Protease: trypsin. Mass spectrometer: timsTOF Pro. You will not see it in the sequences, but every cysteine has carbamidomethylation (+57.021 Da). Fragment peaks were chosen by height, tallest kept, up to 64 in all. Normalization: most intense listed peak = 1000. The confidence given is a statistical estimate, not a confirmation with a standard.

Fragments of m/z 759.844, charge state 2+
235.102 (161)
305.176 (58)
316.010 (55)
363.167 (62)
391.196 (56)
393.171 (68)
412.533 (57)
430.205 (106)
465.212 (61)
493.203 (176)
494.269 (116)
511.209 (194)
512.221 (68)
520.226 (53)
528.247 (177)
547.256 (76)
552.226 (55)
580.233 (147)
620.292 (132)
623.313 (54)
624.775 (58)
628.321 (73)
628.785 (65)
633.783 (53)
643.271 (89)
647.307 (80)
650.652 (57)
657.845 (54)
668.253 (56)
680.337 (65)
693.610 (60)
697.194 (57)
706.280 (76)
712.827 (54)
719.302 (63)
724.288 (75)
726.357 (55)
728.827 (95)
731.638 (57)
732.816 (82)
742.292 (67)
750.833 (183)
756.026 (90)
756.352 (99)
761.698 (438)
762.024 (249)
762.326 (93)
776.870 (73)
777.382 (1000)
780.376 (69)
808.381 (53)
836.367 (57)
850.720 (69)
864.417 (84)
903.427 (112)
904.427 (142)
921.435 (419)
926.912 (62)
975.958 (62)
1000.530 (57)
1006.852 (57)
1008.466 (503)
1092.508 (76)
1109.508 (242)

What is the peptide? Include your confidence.
DFFTSGSPGETAFR
Chance of being right: 99%

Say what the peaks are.
a2 (235.102); internal-FTSG (393.171); b4-18 (493.203); y4 (494.269); b4 (511.209); b5-18 (580.233); y12-17^2+ (620.292); y5 (623.313); y12^2+ (628.785); y6 (680.337); b7-18 (724.288); b7 (742.292); parent-18^2+ (750.833); y7 (777.382); y8 (864.417); y9-18 (903.427); y9-17 (904.427); y9 (921.435); y10 (1008.466); y11-17 (1092.508); y11 (1109.508)